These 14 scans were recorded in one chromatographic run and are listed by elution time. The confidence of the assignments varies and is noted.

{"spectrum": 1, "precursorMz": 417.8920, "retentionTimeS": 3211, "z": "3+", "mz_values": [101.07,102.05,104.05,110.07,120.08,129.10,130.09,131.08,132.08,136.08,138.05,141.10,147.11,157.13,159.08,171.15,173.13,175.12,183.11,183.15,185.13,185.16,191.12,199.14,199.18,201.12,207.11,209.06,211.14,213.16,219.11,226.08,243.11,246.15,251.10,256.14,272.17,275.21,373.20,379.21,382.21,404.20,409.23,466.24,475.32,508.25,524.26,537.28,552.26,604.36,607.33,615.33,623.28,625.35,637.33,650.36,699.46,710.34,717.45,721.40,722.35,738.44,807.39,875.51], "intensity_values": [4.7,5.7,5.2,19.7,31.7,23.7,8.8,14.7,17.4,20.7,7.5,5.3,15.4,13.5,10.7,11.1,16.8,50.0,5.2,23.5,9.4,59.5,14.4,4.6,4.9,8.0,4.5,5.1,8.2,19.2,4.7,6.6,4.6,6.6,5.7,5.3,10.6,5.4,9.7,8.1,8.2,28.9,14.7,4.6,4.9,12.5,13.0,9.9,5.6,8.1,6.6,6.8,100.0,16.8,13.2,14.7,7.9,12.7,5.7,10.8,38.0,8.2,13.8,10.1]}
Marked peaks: 129.10 -> y1-H2O; 147.11 -> y1; 131.08 -> a2; 159.08 -> b2; 875.51 -> y8; 130.09 -> y1-NH3; 604.36 -> y5; 717.45 -> y6; 102.05 -> imm(E); 275.21 -> y2; 104.05 -> imm(M); 475.32 -> y4
Proposed peptide: ASAM(ox)SAIESIKK
Confidence: highly likely, 90%
Modifications: oxidation on M4 | Elemental formula: C52H94N14O19S

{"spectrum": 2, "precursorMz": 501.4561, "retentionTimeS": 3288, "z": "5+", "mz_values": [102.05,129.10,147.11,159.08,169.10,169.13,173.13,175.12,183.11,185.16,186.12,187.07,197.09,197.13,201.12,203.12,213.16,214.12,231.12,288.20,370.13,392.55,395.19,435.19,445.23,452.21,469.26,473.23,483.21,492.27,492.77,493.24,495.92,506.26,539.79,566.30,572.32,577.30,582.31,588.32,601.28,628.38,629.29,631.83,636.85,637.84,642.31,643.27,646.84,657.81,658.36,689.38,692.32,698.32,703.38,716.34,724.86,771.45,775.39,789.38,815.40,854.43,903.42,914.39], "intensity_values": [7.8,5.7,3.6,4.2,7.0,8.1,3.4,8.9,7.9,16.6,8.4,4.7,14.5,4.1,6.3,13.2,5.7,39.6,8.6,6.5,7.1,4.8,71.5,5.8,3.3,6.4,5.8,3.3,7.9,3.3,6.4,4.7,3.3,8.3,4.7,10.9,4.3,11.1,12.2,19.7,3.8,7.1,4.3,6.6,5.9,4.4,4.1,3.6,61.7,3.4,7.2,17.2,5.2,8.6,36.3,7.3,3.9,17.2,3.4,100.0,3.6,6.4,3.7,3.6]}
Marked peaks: 588.32 -> y10^2; 175.12 -> y1; 483.21 -> b6-H2O; 102.05 -> a1; 370.13 -> b5-H2O; 631.83 -> y11^2; 854.43 -> y16^2; 392.55 -> y10^3; 187.07 -> b2; 539.79 -> y9^2; 159.08 -> a2; 724.86 -> y13^2; 775.39 -> y14^2
Proposed peptide: EGSGGLVPVGTTGESPTLSHAEHKR
Confidence: highly likely, 90%
Modifications: none | Elemental formula: C105H171N33O38
Apparently also in the isolation window: VNPDAPFDK, charge 2, m/z 501.75; its peaks: 147.11 -> y1; 214.12 -> b2; 506.26 -> y4; 577.30 -> y5; 692.32 -> y6; 789.38 -> y7; 903.42 -> y8

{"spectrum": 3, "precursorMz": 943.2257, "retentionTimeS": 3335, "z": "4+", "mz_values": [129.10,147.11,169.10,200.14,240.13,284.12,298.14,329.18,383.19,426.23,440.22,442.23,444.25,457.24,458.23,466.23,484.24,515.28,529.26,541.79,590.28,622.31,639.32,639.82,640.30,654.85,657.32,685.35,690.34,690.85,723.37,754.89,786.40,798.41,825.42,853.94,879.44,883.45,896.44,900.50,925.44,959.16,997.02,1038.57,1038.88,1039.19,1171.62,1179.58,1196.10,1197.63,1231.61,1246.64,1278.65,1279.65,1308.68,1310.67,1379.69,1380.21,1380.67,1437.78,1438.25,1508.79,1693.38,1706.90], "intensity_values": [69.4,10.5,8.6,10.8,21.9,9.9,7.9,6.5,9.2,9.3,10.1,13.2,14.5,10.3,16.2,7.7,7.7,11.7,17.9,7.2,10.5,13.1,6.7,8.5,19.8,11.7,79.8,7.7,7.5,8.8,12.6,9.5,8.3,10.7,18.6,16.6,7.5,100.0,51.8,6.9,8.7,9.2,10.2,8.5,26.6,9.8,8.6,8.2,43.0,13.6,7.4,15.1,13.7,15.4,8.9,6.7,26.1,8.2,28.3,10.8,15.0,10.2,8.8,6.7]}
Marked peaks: 883.45 -> y9; 657.32 -> b6; 129.10 -> y1-H2O; 896.44 -> b9; 1196.10 -> y24^2; 1380.67 -> y28-NH3^2; 1379.69 -> b14; 240.13 -> int(PAA); 640.30 -> b6-NH3; 825.42 -> b8; 529.26 -> b5; 853.94 -> y17^2; 458.23 -> b4; 1279.65 -> b13 M+1; 1246.64 -> y25^2; 444.25 -> y4; 1278.65 -> b13; 442.23 -> y9^2; 515.28 -> y5; 654.85 -> y13^2; 200.14 -> int(AK); 590.28 -> b12^2; 147.11 -> y1; 457.24 -> int(KEAQ); 997.02 -> y20^2; 1508.79 -> y31^2; 440.22 -> b4-H2O; 284.12 -> int(APD); 426.23 -> y4-H2O; 383.19 -> int(PDAV); 1308.68 -> y13; 690.85 -> b14^2 M+1; 169.10 -> int(PA); 639.82 -> b13^2; 786.40 -> y8; 1380.21 -> y28-H2O^2; 1179.58 -> b12; 484.24 -> int(PDAVT); 690.34 -> b14^2; 1231.61 -> b25^2; 541.79 -> y11^2; 639.32 -> b6-H2O; 329.18 -> b3
Proposed peptide: AEKEAQPAAPDAVTPTAESAKPEATPEAKPAAEAPAEK
Confidence: almost certain, 99%
Modifications: none | Elemental formula: C162H261N43O60

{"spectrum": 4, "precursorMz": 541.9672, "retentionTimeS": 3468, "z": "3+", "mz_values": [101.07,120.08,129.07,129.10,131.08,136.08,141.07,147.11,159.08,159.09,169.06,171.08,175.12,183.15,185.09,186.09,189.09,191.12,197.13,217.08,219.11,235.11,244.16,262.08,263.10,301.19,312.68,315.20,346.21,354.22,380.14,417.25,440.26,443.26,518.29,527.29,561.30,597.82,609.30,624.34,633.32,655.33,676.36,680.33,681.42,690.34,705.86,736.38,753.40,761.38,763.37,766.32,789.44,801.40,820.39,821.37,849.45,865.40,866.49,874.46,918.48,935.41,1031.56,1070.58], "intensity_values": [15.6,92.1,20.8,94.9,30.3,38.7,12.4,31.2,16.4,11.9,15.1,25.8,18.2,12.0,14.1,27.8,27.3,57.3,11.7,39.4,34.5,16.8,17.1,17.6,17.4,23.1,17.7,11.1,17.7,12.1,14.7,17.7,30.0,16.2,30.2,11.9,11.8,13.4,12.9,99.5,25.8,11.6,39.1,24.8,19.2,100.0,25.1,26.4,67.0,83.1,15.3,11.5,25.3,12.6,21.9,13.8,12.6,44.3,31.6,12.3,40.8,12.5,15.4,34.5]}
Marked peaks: 624.34 -> y6; 440.26 -> y4; 175.12 -> y1; 417.25 -> y8-NH3^2; 312.68 -> y6^2; 262.08 -> b2; 527.29 -> y5
Proposed peptide: M(ox)NTVSKPIIPSPAPR
Confidence: highly likely, 90%
Modifications: oxidation on M1 | Elemental formula: C71H122N20O21S
Apparently also in the isolation window: ANGWKPVIAGDTAGAAK, charge 3, m/z 542.96; its peaks: 147.11 -> y1; 186.09 -> b2; 346.21 -> y4; 518.29 -> y6; 633.32 -> y7; 690.34 -> y8; 753.40 -> b7; 761.38 -> y9; 866.49 -> b8; 874.46 -> y10; 1070.58 -> y12

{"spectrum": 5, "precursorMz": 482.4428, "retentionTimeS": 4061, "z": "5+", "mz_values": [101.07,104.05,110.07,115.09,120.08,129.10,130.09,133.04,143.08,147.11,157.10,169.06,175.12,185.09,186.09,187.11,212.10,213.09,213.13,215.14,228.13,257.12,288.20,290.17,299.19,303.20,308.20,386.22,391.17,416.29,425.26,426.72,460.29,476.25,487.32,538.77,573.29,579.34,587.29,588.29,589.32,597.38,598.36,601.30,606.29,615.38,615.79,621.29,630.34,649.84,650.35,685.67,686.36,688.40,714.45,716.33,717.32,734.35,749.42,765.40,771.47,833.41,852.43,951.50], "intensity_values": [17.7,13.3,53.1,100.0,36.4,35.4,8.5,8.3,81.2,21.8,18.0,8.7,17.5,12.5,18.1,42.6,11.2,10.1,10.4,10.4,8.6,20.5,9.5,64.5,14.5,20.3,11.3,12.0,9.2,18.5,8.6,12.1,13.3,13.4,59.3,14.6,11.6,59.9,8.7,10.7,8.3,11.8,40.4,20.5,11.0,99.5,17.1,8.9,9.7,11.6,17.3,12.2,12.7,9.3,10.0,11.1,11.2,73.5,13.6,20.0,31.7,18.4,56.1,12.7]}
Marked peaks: 115.09 -> a2; 143.08 -> b2; 290.17 -> y5^2; 579.34 -> y5; 852.43 -> y8; 110.07 -> imm(H); 257.12 -> b3; 765.40 -> y7; 175.12 -> y1; 476.25 -> y9^2; 951.50 -> y9; 426.72 -> y8^2; 213.13 -> y3^2; 288.20 -> y2; 425.26 -> y3; 133.04 -> imm(C(cam))
Proposed peptide: AANPSALDHC(cam)LIGHVSGEPGHLR
Confidence: almost certain, 99%
Modifications: carbamidomethylation on C10 | Elemental formula: C102H162N34O32S
Apparently also in the isolation window: NDKFTAGVQALGVK, charge 3, m/z 483.27; its peaks: 147.11 -> y1; 303.20 -> y3; 416.29 -> y4; 487.32 -> y5; 606.29 -> b5; 615.38 -> y6; 714.45 -> y7; 734.35 -> b7; 771.47 -> y8; 833.41 -> b8

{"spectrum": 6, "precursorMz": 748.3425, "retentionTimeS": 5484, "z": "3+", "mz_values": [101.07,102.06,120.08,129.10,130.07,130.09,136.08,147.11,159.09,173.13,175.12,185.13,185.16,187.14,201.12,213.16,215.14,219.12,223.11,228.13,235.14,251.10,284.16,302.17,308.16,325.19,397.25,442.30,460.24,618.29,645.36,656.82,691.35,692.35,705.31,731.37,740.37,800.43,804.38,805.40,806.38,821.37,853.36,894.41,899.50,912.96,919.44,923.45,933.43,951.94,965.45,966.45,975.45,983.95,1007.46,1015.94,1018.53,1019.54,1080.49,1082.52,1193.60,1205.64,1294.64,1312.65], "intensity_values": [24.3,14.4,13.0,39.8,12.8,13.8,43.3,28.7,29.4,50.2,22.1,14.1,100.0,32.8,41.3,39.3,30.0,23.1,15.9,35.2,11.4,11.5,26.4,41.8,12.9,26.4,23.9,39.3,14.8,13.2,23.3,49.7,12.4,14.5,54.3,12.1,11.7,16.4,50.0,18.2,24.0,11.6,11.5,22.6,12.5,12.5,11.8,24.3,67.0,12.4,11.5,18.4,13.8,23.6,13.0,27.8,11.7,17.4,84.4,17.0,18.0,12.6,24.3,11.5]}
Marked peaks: 185.16 -> a2; 129.10 -> y1-H2O; 213.16 -> b2; 159.09 -> imm(W); 147.11 -> y1; 1015.94 -> y16^2; 983.95 -> y16-CH4SO^2; 894.41 -> y14^2; 966.45 -> y7; 805.40 -> y6-CH4SO; 102.06 -> imm(E); 130.09 -> y1-NH3; 975.45 -> b16^2; 120.08 -> imm(F); 1007.46 -> b9
Proposed peptide: IVENFMESGNRPEWM(ox)IM(ox)K
Confidence: more likely than not, 75%
Lower-ranked matches: IVENFM(ox)ESGNRPEWM(ox)IMK [less likely, 5%]; IVENFM(ox)ESGNRPEWMIM(ox)K [less likely, 5%]
Apparently also in the isolation window: TVTLFEVSDADAAR, charge 2, m/z 747.88; its peaks: 175.12 -> y1; 201.12 -> b2; 302.17 -> b3; 618.29 -> y6; 933.43 -> y9; 1080.49 -> y10; 1294.64 -> y12

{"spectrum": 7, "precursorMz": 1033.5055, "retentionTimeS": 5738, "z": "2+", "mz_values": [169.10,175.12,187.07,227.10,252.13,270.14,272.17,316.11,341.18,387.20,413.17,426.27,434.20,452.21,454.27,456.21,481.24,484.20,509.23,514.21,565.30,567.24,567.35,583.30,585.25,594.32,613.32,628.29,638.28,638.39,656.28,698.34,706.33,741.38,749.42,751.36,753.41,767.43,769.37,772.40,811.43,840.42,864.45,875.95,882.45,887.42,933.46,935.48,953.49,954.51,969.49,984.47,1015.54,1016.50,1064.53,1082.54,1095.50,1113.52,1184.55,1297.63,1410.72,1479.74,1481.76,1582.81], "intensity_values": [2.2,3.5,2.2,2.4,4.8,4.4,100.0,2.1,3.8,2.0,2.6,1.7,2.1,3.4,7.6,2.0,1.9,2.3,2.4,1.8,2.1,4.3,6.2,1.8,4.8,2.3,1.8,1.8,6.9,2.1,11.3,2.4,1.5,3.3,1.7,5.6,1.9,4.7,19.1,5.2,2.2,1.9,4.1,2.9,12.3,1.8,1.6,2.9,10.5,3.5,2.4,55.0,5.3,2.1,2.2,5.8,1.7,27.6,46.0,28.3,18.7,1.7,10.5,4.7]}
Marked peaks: 272.17 -> y2; 984.47 -> y9; 1184.55 -> y11; 1297.63 -> y12; 1113.52 -> y10; 769.37 -> b8; 1410.72 -> y13; 882.45 -> b9; 656.28 -> b7; 953.49 -> b10; 1481.76 -> y14; 454.27 -> int(PATAL); 638.28 -> b7-H2O; 567.35 -> int(PATALL); 1082.54 -> b11; 751.36 -> b8-H2O; 772.40 -> y7; 585.25 -> b6; 252.13 -> int(PAT-H2O); 1582.81 -> y15; 270.14 -> int(PAT); 567.24 -> b6-H2O; 864.45 -> b9-H2O; 341.18 -> int(PATA); 175.12 -> y1; 741.38 -> y14^2; 875.95 -> y17^2; 935.48 -> b10-H2O; 413.17 -> b4; 227.10 -> int(EP); 484.20 -> b5; 169.10 -> int(PA); 187.07 -> b2; 1064.53 -> b11-H2O; 316.11 -> b3; 456.21 -> a5; 387.20 -> y3; 628.29 -> a7; 887.42 -> y8; 1095.50 -> y10-H2O
Proposed peptide: ADEPATALLAEPDTNVADPR
Confidence: almost certain, 99%
Modifications: none | Elemental formula: C87H140N24O34 | Organism: Rhizobium johnstonii

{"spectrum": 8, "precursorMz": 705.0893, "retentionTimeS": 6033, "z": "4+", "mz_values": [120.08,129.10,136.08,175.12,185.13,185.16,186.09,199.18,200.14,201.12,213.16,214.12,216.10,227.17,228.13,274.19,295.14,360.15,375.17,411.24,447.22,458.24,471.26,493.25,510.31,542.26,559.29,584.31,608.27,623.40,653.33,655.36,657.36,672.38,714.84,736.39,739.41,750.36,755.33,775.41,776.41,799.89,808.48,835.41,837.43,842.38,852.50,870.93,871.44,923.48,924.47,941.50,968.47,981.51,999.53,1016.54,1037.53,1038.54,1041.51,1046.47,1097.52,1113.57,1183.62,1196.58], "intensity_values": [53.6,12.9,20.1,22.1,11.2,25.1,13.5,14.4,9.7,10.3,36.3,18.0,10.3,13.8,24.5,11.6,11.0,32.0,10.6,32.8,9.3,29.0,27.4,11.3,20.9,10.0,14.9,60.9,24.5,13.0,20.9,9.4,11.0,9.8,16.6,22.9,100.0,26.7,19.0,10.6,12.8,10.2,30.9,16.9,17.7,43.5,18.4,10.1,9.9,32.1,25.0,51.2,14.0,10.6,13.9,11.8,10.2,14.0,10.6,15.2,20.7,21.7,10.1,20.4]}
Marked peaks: 120.08 -> imm(F); 750.36 -> y14^2; 175.12 -> y1; 136.08 -> imm(Y); 835.41 -> y16^2; 714.84 -> y13^2; 186.09 -> b2; 799.89 -> y15^2; 870.93 -> y17^2; 655.36 -> y6-H2O
Proposed peptide: ANFDAPIYNAAAVAAEEEAEPAAAERR
Confidence: highly likely, 90%
Modifications: none | Elemental formula: C121H185N35O43 | Organism: Rhizobium johnstonii
Apparently also in the isolation window: ALINM(ox)LPLAPGER, charge 2, m/z 705.90; its peaks: 185.13 -> b2; 458.24 -> y4; 672.38 -> b6; 739.41 -> y7; 999.53 -> y9; 1113.57 -> y10

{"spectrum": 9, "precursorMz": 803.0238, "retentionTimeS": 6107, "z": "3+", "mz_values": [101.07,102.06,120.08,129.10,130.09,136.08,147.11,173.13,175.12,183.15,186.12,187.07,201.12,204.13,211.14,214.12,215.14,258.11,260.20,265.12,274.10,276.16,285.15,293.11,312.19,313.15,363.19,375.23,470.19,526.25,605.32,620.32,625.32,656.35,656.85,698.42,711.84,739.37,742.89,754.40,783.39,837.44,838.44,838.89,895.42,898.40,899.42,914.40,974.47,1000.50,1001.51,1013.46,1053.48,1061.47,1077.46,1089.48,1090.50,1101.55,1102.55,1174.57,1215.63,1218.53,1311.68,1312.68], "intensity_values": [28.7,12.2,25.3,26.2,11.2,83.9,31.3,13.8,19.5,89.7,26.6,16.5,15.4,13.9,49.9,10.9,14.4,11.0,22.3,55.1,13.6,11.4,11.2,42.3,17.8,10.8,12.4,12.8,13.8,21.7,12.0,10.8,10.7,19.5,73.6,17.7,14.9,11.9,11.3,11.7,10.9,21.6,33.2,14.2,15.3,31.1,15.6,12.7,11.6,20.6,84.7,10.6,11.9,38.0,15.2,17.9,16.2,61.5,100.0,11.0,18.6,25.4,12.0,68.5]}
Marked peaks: 136.08 -> imm(Y); 1061.47 -> y8; 898.40 -> y7; 101.07 -> imm(Q); 120.08 -> imm(F); 175.12 -> y1; 375.23 -> y3; 276.16 -> y2; 1174.57 -> y9; 783.39 -> y6; 620.32 -> y5
Proposed peptide: FSYSSM(ox)TTPSQLYDYNMVTR
Confidence: highly likely, 90%
Modifications: oxidation on M6 | Elemental formula: C105H155N25O36S2
Apparently also in the isolation window: YEPITYGEYIDLK, charge 2, m/z 802.40; its peaks: 147.11 -> y1; 260.20 -> y2; 293.11 -> b2; 837.44 -> y7; 1000.50 -> y8; 1101.55 -> y9; 1311.68 -> y11

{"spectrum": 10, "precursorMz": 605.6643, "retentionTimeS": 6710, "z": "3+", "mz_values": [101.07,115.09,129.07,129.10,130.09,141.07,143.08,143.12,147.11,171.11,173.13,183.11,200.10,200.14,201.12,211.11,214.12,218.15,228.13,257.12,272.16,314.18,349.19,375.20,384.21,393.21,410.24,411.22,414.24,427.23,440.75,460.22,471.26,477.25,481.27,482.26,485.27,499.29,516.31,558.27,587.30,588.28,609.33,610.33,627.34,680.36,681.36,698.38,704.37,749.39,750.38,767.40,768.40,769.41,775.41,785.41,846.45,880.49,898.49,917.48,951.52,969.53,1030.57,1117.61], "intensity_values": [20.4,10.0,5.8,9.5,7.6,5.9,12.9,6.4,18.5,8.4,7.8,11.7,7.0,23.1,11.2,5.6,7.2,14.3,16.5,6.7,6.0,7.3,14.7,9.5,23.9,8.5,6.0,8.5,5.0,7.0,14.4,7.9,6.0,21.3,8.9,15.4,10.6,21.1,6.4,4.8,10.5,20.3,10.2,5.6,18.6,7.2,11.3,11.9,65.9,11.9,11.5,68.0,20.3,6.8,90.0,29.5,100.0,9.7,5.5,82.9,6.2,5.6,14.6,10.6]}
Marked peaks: 846.45 -> y8; 775.41 -> y7; 917.48 -> y9; 767.40 -> b8-H2O; 704.37 -> y6; 785.41 -> b8; 200.14 -> a2; 477.25 -> y4; 499.29 -> b5; 101.07 -> a1; 588.28 -> y5-NH3; 627.34 -> b6; 147.11 -> y1; 228.13 -> b2; 482.26 -> b5-NH3; 349.19 -> y3; 1030.57 -> y10; 218.15 -> y2; 143.08 -> int(AA); 698.38 -> b7; 681.36 -> b7-NH3; 201.12 -> y2-NH3; 1117.61 -> y11; 609.33 -> b6-H2O; 115.09 -> int(AA-CO); 880.49 -> b9-H2O; 129.10 -> y1-H2O; 481.27 -> b5-H2O; 411.22 -> b4-NH3; 171.11 -> int(AV); 460.22 -> y4-NH3; 130.09 -> y1-NH3; 214.12 -> int(AAA); 680.36 -> b7-H2O; 427.23 -> int(AVQQ); 200.10 -> int(AQ); 257.12 -> int(QQ); 143.12 -> int(AV-CO); 951.52 -> b10-H2O; 272.16 -> int(SLA); 410.24 -> b4-H2O; 211.11 -> b2-NH3; 969.53 -> b10; 898.49 -> b9
Proposed peptide: QVSLAQASLAAAVQQMAK
Confidence: almost certain, 99%
Modifications: none | Elemental formula: C77H135N23O25S

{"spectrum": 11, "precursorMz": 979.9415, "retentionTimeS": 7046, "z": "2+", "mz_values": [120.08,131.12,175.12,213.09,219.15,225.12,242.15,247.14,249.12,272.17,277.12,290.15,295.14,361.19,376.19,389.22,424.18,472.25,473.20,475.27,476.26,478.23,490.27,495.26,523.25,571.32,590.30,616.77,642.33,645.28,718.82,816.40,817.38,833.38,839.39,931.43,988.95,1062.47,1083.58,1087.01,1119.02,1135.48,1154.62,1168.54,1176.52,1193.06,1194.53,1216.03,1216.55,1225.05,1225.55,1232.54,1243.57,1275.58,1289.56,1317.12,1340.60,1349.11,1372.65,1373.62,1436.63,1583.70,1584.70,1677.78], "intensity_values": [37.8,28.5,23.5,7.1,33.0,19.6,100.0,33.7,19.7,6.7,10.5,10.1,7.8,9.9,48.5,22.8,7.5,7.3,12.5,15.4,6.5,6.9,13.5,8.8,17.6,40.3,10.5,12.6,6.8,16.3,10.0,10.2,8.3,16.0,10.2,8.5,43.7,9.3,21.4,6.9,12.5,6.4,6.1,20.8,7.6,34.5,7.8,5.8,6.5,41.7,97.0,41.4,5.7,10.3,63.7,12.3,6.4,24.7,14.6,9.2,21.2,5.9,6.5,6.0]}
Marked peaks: 1289.56 -> y12; 376.19 -> b3; 1232.54 -> y11; 571.32 -> y5; 120.08 -> imm(F); 247.14 -> b2; 219.15 -> a2; 175.12 -> y1; 1436.63 -> y13; 1168.54 -> y11-CH4SO; 523.25 -> b4; 645.28 -> y12^2; 616.77 -> y11^2; 816.40 -> y7; 290.15 -> y2; 718.82 -> y13^2; 361.19 -> y3; 495.26 -> a4; 931.43 -> y8; 424.18 -> int(EFF); 1584.70 -> y14 M+1; 1135.48 -> y10; 1583.70 -> y14
Proposed peptide: FVEFFGPGM(ox)DNMPLADR
Confidence: almost certain, 99%
Modifications: oxidation on M9 | Elemental formula: C88H127N21O26S2
Apparently also in the isolation window: IQFTPDLM(ox)PSDILGSEVMDQDDSGRR, charge 3, m/z 980.12; its peaks: 242.15 -> b2; 389.22 -> b3; 475.27 -> y4; 490.27 -> b4; 590.30 -> y5; 833.38 -> y7; 1677.78 -> y15

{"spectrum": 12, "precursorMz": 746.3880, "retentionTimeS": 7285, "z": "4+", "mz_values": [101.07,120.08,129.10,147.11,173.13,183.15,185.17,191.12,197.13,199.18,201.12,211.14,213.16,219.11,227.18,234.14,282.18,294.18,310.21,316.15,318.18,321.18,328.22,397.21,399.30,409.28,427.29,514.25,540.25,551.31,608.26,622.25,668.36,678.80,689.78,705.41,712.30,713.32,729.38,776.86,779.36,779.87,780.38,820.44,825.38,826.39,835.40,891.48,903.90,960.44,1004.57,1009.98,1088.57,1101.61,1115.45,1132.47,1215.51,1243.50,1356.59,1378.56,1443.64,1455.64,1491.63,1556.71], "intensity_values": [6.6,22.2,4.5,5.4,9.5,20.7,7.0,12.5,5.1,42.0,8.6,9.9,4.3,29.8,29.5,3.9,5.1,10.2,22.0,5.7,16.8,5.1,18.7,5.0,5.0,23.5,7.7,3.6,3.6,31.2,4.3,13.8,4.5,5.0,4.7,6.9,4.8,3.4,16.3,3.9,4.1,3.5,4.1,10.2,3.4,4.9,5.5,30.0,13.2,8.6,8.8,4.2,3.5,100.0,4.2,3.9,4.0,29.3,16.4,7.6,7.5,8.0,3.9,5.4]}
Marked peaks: 1101.61 -> y11; 199.18 -> a2; 551.31 -> y11^2; 891.48 -> y9; 227.18 -> b2; 409.28 -> b4-H2O; 120.08 -> imm(F); 310.21 -> b3-H2O; 183.15 -> int(PI-CO); 328.22 -> b3; 820.44 -> y8; 211.14 -> int(PI); 173.13 -> int(TV-CO); 1004.57 -> y10; 201.12 -> int(TV); 427.29 -> b4; 185.17 -> int(IV-CO); 705.41 -> y7; 101.07 -> imm(Q); 835.40 -> b15^2; 147.11 -> y1; 197.13 -> int(VP); 282.18 -> int(PIA); 321.18 -> y3; 397.21 -> int(PIAD); 399.30 -> a4; 826.39 -> b15-H2O^2; 129.10 -> y1-H2O; 213.16 -> int(IV); 234.14 -> y2
Proposed peptide: IITVPTFVMHGDDDQIVPIADSALLSSK
Confidence: highly likely, 90%
Modifications: none | Elemental formula: C133H216N32O43S
Apparently also in the isolation window: FAVLSDILGDEDHLGDMDFK, charge 3, m/z 746.35; its peaks: 219.11 -> b2; 294.18 -> y2; 318.18 -> b3; 540.25 -> y4; 712.30 -> y6; 825.38 -> y7; 1378.56 -> y12; 1491.63 -> y13

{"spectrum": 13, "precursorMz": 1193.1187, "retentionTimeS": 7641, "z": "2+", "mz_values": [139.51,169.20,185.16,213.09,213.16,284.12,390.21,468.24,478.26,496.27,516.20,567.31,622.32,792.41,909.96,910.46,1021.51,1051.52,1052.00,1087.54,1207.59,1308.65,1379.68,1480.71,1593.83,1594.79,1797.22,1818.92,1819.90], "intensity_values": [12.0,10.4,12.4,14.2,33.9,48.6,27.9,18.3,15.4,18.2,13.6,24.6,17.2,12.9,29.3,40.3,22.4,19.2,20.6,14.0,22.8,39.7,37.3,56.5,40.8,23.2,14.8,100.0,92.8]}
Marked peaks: 1818.92 -> y18; 1480.71 -> y14; 284.12 -> int(APD); 1593.83 -> y15; 910.46 -> y18^2 M+1; 1308.65 -> y12; 1379.68 -> y13; 213.16 -> b2; 909.96 -> y18^2; 390.21 -> y4; 567.31 -> b6; 1207.59 -> y11; 1051.52 -> y21^2; 496.27 -> b5; 478.26 -> b5-H2O; 213.09 -> int(PD); 792.41 -> b9; 185.16 -> a2
Proposed peptide: LVAPDAPGALTATADFIEELGASR
Confidence: highly likely, 90%
Modifications: none | Elemental formula: C105H169N27O36

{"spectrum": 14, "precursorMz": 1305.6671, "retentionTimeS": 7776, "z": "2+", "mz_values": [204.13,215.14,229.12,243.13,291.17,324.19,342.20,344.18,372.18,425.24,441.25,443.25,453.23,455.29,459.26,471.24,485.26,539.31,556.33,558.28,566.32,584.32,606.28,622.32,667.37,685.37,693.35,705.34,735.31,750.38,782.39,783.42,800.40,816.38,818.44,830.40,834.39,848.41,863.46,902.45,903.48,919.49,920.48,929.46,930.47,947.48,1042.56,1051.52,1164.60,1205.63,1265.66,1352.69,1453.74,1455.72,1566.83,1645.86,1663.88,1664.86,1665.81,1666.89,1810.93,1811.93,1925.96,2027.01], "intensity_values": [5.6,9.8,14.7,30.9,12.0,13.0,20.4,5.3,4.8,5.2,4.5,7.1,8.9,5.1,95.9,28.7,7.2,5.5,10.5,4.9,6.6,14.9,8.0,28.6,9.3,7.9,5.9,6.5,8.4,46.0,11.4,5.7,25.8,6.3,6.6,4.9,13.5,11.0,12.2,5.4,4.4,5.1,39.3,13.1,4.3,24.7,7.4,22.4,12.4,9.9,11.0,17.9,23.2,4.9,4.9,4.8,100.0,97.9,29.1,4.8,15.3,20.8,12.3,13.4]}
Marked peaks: 1663.88 -> y17; 459.26 -> y5; 750.38 -> y8; 920.48 -> y10; 243.13 -> b2; 471.24 -> b4; 622.32 -> y6; 800.40 -> b7; 947.48 -> b8; 1453.74 -> y15; 1051.52 -> y11; 1811.93 -> y18 M+1; 342.20 -> b3; 1352.69 -> y14; 1810.93 -> y18; 584.32 -> b5; 229.12 -> int(VE); 2027.01 -> y20; 929.46 -> b8-H2O; 324.19 -> b3-H2O; 1164.60 -> y12; 1925.96 -> y19; 863.46 -> y9; 291.17 -> y3; 782.39 -> b7-H2O; 1265.66 -> y13; 556.33 -> a5; 215.14 -> a2; 667.37 -> b6-H2O; 453.23 -> b4-H2O; 685.37 -> b6; 443.25 -> a4; 566.32 -> b5-H2O; 693.35 -> y7; 204.13 -> y2; 344.18 -> int(ELT); 455.29 -> int(LVEL); 1566.83 -> y16; 1645.86 -> y17-H2O; 441.25 -> y5-H2O
Proposed peptide: ELVELTDFPITSTLMGLGAYPASGK
Confidence: almost certain, 99%
Modifications: none | Elemental formula: C118H188N26O38S

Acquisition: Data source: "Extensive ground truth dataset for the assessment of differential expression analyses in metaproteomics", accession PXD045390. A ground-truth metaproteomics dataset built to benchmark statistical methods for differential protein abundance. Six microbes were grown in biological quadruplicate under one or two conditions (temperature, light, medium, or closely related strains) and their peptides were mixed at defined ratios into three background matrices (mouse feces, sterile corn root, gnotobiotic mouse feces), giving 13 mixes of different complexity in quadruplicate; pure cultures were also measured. enzyme=trypsin. Acquisition: HCD on Orbitrap Exploris 480.